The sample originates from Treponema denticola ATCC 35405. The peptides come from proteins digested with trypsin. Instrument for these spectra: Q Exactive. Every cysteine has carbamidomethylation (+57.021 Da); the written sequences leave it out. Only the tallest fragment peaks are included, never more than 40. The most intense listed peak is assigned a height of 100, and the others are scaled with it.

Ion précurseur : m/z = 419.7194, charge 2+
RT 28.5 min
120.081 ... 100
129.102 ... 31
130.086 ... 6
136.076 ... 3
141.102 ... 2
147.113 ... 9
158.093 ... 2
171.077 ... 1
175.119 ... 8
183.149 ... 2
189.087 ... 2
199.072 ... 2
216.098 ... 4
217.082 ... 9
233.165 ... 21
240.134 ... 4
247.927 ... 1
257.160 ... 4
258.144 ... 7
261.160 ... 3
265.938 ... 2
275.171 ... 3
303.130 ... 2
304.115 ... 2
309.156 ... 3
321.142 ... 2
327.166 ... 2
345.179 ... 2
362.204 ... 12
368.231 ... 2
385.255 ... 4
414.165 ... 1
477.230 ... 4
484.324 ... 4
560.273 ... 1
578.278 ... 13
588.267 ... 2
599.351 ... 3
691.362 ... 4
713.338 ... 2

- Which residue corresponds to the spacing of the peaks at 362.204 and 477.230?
  Gap 115.026: aspartate (D), residue mass 115.027.

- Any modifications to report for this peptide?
  No.

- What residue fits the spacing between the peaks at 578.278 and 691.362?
  That is a gap of 113.084, so it matches leucine or isoleucine (L/I) (residue mass 113.084).

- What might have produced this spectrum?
  1) FLTDSQK	confident

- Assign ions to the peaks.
  m/z 120.081: imm F
m/z 129.102: y1-H2O
m/z 130.086: y1-NH3
m/z 147.113: y1
m/z 189.087: int TD-CO
m/z 199.072: int TD-H2O
m/z 216.098: int SQ
m/z 217.082: int TD
m/z 233.165: a2
m/z 257.160: y2-H2O
m/z 258.144: y2-NH3
m/z 261.160: b2
m/z 275.171: y2
m/z 304.115: int TDS
m/z 345.179: y3-NH3
m/z 362.204: b3
m/z 477.230: b4
m/z 560.273: y5-H2O
m/z 578.278: y5
m/z 691.362: y6

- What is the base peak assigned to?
  mz=120.081; ion=imm F; description=the immonium ion of phenylalanine

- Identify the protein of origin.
  Phosphoribosylformylglycinamidine synthase subunit PurQ (purQ, Q73MV2), residues 173 to 179.

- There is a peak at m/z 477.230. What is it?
  The peak at m/z 477.230 is b4: the first 4 residues (FLTD), charge 1+.